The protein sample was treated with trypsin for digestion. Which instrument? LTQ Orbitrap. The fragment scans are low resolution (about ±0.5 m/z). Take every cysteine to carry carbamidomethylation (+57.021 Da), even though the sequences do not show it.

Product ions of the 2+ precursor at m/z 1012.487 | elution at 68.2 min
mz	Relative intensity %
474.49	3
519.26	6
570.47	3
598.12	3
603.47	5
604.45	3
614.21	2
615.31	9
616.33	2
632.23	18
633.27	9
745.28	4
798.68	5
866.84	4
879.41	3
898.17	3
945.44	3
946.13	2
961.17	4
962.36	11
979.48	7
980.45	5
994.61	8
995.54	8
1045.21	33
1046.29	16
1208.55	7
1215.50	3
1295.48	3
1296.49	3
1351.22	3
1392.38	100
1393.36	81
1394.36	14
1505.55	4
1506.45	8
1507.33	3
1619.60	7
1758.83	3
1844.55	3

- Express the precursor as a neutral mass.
  Multiplying (m/z − 1.00728) by 2 gives a neutral mass of 2022.959 Da.

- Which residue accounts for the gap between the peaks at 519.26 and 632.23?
  With a residue mass of 113.08, leucine or isoleucine (L/I) matches the gap of 112.97.

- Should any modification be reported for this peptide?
  Affirmative: a heavy SILAC label on R16.

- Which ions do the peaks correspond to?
  1045.21 → y8
1208.55 → y9 +Y
1295.48 → y10 +S
1392.38 → y11 +P
1505.55 → y12 +L
1619.60 → y13 +N
866.84 → y14²⁺ +L
519.26 → b4
632.23 → b5 +L
979.48 → b8 +PSY
614.21 → b5-H2O
615.31 → b5-NH3
962.36 → b8-NH3
616.33 → b5-NH3 isotope
633.27 → b5 isotope
980.45 → b8 isotope
1046.29 → y8 isotope
1296.49 → y10 isotope
1393.36 → y11 isotope

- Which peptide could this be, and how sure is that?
  YQLNLPSYPDTECVYR[+6.0201] (prob. 0.99)

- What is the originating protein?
  NAD(P)H-hydrate epimerase (Naxe, Q8K4Z3), residues 265 to 280.

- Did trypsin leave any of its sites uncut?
  Missed sites: 0.

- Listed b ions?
  b4, b5 and b8.

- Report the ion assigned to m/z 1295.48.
  Identity of m/z 1295.48: y10 - the last 10 residues (SYPDTECVYR), charge 1+.